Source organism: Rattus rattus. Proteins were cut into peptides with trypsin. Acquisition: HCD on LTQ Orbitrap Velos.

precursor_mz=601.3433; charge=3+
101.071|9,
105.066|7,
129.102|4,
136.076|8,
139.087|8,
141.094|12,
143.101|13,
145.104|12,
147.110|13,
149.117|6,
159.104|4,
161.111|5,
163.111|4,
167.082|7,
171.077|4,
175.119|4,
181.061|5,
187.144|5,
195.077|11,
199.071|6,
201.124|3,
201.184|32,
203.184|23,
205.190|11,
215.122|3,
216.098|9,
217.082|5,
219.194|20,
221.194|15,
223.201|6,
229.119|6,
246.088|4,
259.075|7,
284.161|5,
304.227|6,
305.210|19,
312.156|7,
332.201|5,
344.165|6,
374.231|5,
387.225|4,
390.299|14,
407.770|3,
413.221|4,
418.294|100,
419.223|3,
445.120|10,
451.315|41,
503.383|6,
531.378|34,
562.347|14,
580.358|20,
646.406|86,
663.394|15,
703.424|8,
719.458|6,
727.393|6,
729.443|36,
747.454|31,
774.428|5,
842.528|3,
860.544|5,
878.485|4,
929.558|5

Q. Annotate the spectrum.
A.
* 451.315 = y1 +K(+304.21)
* 580.358 = y2 +E
* 727.393 = y3 +M(+15.99)
* 418.294 = b1 +(+304.21)-L
* 531.378 = b2 +L
* 646.406 = b3 +D
* 747.454 = b4 +T
* 860.544 = b5 +L
* 562.347 = y2-H2O
* 663.394 = y3-CH4SO
* 419.223 = y4-H2O^2+
* 878.485 = y5-CH4SO
* 729.443 = b4-H2O
* 842.528 = b5-H2O
* 929.558 = b6-H2O
* 390.299 = a1
* 503.383 = a2
* 719.458 = a4
* 199.071 = internal DT-H2O
* 201.124 = internal LS
* 216.098 = internal SQ
* 217.082 = internal DT
* 229.119 = internal LD
* 101.071 = Imm-Q
* 305.210 = tag ion

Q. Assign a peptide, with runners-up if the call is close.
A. (+304.21)-LLDTLSQM(+15.99)EK(+304.21)
How sure: confident